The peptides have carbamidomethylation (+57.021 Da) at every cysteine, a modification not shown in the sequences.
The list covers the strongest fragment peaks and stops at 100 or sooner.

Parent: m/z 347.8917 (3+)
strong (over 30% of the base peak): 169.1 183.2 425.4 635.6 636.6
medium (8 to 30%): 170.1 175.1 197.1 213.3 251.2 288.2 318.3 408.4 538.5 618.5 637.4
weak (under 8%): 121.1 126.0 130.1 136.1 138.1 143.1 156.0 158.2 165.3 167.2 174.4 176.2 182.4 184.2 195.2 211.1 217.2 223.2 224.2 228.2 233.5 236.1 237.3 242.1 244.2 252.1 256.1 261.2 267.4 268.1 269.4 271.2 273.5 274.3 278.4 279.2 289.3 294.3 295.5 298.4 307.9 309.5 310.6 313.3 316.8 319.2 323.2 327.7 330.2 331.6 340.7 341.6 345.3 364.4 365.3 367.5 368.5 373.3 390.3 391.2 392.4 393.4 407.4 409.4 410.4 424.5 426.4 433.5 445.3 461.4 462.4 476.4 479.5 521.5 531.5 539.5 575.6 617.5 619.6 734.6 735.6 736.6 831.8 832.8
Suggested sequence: LPPVPLHIR
How sure: high
Alternative assignments: -
Elemental formula: C50H84N14O10 | Calculated mass: 1040.6495 Da | Precursor mass error: +3.6 ppm | Measured neutral mass: 1040.653 Da | Order not fixed by the main ion series: L1-P2
Labelled peaks: y_1 = 175.1, a_2 = 183.2, y_3^2+ = 213.3, y_2 = 288.2, y_5^2+ = 318.3, y_3-17 = 408.4, y_3-17 isotope = 409.4, y_3 = 425.4, y_3 isotope = 426.4, y_4 = 538.5, y_4 isotope = 539.5, y_5-17 = 618.5, y_5-17 isotope = 619.6, y_5 = 635.6, y_5 isotope = 636.6, y_6 = 734.6, y_6 isotope = 735.6, y_7 = 831.8

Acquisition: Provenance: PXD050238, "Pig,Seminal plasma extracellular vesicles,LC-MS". Sample organism: Sus scrofa domesticus. Proteomics of seminal plasma extracellular vesicles from boars with extremely high or low sperm motility, to find protein biomarkers related to sperm motility. Twelve boars were studied, six per motility group. Sample details: strain: Yorkshire; material: seminal plasma extracellular vesicles; extract: ultracentrifugation-isolated vesicles, urea lysis, FASP trypsin digest. enzyme=trypsin. Spectra from Orbitrap Fusion, fragmentation method HCD. Fragments were measured at unit resolution, so match them within 0.5 m/z.